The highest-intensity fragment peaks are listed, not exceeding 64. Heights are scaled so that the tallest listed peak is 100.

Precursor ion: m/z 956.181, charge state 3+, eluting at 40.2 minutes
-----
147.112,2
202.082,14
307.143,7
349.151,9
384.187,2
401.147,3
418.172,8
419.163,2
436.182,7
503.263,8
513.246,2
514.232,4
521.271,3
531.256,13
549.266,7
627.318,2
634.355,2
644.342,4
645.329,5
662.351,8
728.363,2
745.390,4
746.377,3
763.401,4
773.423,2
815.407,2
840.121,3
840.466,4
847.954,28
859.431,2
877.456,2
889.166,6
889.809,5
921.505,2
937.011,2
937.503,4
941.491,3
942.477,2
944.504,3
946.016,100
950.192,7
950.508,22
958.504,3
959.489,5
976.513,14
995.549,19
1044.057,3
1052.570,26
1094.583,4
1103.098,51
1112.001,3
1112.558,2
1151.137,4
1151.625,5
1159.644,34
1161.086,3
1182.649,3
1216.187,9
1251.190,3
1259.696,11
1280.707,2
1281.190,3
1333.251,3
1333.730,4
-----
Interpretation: SNFSLLTNVPVPSNKRSPLGGPTPVC[+57.0215]K
Confidence: 0.99
Chemical formula: C126H208N36O38S
Calculated monoisotopic mass: 2865.5171 Da
Matched intensity: 87%
Cleavages seen: 14 of 26
Neutral mass: 2865.521 Da
Matched peaks:
147.112	y1
307.143	y2
503.263	y4
815.407	y8
847.954	y16^2+
946.016	y18^2+
995.549	y19^2+
1052.570	y20^2+
1103.098	y21^2+
1159.644	y22^2+
1216.187	y23^2+
1259.696	y24^2+
202.082	b2
349.151	b3
436.182	b4
549.266	b5
662.351	b6
763.401	b7
877.456	b8
976.513	b9
921.505	b17^2+
1182.649	b23^2+
1280.707	b25^2+
1094.583	y11-H2O
937.011	y18-H2O^2+
937.503	y18-NH3^2+
1044.057	y20-NH3^2+
1151.137	y22-NH3^2+
1251.190	y24-NH3^2+
418.172	b4-H2O
419.163	b4-NH3
531.256	b5-H2O
644.342	b6-H2O
645.329	b6-NH3
745.390	b7-H2O
746.377	b7-NH3
859.431	b8-H2O
958.504	b9-H2O
959.489	b9-NH3
521.271	a5
634.355	a6
950.192	prec-H2O^3+
950.508	prec-NH3^3+

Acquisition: Experimental condition: run type: standard. Fragment ions were generated by HCD. No biological sample was used; the peptides were synthesised.